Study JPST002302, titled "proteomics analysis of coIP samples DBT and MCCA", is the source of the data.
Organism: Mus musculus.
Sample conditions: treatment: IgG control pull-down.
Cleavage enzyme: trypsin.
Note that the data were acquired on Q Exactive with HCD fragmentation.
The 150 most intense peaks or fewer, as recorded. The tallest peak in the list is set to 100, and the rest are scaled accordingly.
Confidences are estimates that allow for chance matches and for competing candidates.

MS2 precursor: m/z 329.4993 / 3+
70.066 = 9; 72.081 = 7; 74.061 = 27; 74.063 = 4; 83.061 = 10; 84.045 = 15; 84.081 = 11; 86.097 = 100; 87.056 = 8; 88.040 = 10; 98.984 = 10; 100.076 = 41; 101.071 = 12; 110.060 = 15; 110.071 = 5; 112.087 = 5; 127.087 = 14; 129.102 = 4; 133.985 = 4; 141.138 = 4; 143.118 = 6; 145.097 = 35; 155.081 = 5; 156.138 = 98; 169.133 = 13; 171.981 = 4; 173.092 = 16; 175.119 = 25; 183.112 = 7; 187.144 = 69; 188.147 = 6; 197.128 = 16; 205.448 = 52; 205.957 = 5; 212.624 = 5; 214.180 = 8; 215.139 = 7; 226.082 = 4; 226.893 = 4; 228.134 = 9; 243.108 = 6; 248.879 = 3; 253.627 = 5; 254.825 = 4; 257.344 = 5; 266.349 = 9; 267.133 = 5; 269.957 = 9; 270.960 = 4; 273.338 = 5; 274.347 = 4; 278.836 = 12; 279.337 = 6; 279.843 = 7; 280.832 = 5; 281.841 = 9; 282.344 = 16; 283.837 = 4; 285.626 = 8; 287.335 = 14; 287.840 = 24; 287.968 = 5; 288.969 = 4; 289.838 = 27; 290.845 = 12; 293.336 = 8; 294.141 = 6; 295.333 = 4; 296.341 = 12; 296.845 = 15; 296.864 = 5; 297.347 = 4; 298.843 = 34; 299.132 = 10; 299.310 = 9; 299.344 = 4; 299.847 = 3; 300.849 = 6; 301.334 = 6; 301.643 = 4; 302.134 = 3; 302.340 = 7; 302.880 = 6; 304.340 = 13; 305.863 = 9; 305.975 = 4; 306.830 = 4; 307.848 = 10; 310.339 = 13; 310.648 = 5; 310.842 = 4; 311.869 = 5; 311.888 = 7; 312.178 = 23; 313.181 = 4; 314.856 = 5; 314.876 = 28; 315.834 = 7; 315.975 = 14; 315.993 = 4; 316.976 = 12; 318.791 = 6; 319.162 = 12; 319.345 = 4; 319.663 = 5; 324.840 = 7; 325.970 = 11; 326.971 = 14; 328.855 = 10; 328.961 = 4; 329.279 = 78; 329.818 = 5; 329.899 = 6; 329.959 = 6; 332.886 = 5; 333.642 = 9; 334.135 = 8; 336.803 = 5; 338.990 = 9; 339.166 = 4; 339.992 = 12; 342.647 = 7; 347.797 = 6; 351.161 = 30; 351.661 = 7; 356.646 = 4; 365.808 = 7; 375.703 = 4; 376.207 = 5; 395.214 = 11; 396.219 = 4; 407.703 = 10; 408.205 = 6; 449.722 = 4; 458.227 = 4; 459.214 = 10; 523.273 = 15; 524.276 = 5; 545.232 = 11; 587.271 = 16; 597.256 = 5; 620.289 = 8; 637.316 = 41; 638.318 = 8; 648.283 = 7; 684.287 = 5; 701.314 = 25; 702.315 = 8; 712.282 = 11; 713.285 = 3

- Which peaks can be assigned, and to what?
  86.097 L/I immonium
637.316 y5-CH4SO+
145.097 a2+
351.161 y5++
74.061 T immonium
175.119 y1+
701.314 y5+
312.178 y2+
587.271 y4+
173.092 b2+
523.273 y4-CH4SO+
84.045 Q-NH3 immonium
101.071 Q immonium
319.162 y5-CH4SO++
395.214 y3-CH4SO+
459.214 y3+
407.703 y6++
638.318 y5-CH4SO+ isotope
285.626 y4-NH3++
702.315 y5+ isotope
87.056 N immonium
351.661 y5++ isotope
342.647 y5-NH3++
294.141 y4++
408.205 y6++ isotope
110.071 H immonium
684.287 y5-NH3+
112.087 R-NH3 immonium
524.276 y4-CH4SO+ isotope
319.663 y5-CH4SO++ isotope
155.081 b2-H2O+
458.227 y7++
396.219 y3-CH4SO+ isotope
375.703 y6-CH4SO++
313.181 y2+ isotope

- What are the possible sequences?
  ATLNQM(ox)HR 99%

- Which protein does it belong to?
  Small ribosomal subunit protein uS12m (Mrps12, O35680), residues 31 to 38.

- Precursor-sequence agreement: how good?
  From the calculated m/z, 329.4994, an error of -0.3 ppm follows.